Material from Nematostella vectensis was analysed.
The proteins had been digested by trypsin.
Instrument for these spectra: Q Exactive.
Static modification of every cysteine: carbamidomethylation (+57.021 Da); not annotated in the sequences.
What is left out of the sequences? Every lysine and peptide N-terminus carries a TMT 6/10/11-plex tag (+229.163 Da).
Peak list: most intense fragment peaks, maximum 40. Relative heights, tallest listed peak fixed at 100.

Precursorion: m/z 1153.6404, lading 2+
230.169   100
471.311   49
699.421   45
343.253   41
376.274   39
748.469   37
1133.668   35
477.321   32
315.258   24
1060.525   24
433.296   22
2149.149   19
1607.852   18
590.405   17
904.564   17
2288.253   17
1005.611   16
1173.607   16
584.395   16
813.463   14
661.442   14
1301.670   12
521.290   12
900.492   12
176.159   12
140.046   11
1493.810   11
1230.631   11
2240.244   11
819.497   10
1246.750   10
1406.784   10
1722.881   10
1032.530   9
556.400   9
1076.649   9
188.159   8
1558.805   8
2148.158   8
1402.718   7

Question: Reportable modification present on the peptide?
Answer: Modifications to report: none.

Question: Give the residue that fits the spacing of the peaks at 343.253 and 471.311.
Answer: The residue mass of glutamine (Q) is 128.059, which matches the gap of 128.058.

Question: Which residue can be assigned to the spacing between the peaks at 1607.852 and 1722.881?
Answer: Between the peaks lies a gap of 115.029, matching aspartate (D), for which the residue mass is 115.027.

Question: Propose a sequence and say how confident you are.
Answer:
1) IQIDNSCIGATGVSALTK [confident]

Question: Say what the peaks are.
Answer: 230.169 tag ion, 471.311 b(2)+, 699.421 b(4)+, 343.253 b(1)+, 376.274 y(1)+, 748.469 y(5)+, 1133.668 y(10)+, 477.321 y(2)+, 315.258 a(1)+, 1060.525 b(7)+, 1607.852 y(14)+, 590.405 y(3)+, 904.564 y(7)+, 1005.611 y(8)+, 1173.607 b(8)+, 584.395 b(3)+, 813.463 b(5)+, 661.442 y(4)+, 1301.670 b(10)+, 900.492 b(6)+, 1493.810 y(13)+, 1230.631 b(9)+, 1246.750 y(11)+, 1406.784 y(12)+, 1722.881 y(15)+, 1032.530 a(7)+, 556.400 a(3)+, 1076.649 y(9)+, 1558.805 b(13)+, 1402.718 b(11)+

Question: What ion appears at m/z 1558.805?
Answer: The peak at m/z 1558.805 is b(13)+: the first 13 residues (IQIDNSCIGATGV), charge 1+.